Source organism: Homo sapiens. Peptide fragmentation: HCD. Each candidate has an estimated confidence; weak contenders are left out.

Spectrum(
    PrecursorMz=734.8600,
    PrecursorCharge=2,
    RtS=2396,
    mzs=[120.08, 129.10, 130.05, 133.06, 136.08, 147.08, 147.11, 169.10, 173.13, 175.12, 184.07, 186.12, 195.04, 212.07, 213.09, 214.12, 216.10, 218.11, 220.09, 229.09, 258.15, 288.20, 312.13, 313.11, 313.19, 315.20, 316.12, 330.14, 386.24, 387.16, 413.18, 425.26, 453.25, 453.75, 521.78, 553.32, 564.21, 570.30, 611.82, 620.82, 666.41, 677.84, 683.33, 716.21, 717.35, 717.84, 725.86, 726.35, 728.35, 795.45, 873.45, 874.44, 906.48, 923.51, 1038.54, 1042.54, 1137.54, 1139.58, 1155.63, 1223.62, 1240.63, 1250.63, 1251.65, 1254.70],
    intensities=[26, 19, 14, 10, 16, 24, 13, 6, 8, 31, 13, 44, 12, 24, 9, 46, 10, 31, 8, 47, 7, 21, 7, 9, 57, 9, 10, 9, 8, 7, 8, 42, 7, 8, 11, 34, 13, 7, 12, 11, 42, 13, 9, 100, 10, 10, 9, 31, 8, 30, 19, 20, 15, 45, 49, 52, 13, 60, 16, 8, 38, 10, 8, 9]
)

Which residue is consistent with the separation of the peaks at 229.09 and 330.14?
The residue matching the gap of 101.05 is threonine (T), residue mass 101.05.

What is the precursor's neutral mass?
1467.705 Da, which is the difference m/z − 1.00728 multiplied by 2.

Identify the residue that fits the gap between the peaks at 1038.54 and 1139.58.
The observed gap, 101.04, agrees with the residue mass of threonine (T), 101.05.

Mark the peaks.
* 175.12 = y1
* 288.20 = y2
* 425.26 = y3
* 553.32 = y4
* 666.41 = y5
* 795.45 = y6
* 923.51 = y7
* 1038.54 = y8
* 1139.58 = y9
* 570.30 = y9++
* 1240.63 = y10
* 620.82 = y10++
* 677.84 = y11++
* 229.09 = b2
* 330.14 = b3
* 906.48 = y7-NH3
* 453.25 = y7-H2O++
* 453.75 = y7-NH3++
* 611.82 = y10-H2O++
* 212.07 = b2-NH3
* 312.13 = b3-H2O
* 313.11 = b3-NH3
* 413.18 = b4-H2O
* 725.86 = prec-H2O++
* 726.35 = prec-NH3++
* 216.10 = int NT

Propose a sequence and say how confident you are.
NNTTDQELQHIR [confident, 99%]